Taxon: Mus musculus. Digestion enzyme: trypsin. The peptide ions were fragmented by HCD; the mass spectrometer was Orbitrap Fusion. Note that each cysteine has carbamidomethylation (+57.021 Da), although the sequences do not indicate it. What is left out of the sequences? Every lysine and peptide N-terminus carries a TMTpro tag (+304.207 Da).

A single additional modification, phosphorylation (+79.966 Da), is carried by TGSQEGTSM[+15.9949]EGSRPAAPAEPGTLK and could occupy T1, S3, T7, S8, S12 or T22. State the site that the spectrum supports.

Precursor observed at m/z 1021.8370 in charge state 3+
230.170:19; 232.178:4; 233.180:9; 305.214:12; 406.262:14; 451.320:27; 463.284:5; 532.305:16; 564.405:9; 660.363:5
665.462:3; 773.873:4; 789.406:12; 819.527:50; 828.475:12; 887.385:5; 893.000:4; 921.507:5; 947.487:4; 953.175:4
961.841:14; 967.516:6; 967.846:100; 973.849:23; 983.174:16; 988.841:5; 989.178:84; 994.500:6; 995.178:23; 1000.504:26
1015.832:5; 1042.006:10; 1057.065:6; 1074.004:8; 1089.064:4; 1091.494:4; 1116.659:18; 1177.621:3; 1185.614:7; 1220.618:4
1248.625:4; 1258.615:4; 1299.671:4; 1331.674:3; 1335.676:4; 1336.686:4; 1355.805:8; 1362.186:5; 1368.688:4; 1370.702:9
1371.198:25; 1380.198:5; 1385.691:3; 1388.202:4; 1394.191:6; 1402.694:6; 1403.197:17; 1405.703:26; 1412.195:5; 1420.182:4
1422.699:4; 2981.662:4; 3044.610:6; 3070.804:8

The modification sits at S3, so the peptide is TGS[+79.9663]QEGTSM[+15.9949]EGSRPAAPAEPGTLK. S3, not T1, is consistent with b1 at 406.262 and b2 at 463.284. What is seen for b5 at 887.385 and y19^2 at 1089.064 fits S3 and does not fit T7. Ion(s) b5 at 887.385 and y19^2 at 1089.064: match for S3, no match for S8.

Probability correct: 99%
Labelled peaks: 305.21 -> whole tag, 406.26 -> b1, 451.32 -> y1, 463.28 -> b2, 532.31 -> b3-98, 564.41 -> y2, 660.36 -> b4-98, 789.41 -> b5-98, 819.53 -> y5, 828.48 -> y14^2, 887.39 -> b5, 893.00 -> y15^2, 989.18 -> precursor-98^3, 1000.50 -> precursor-64^3, 1015.83 -> precursor-18^3, 1057.07 -> y19-64^2, 1074.00 -> b19-98^2, 1089.06 -> y19^2, 1116.66 -> y8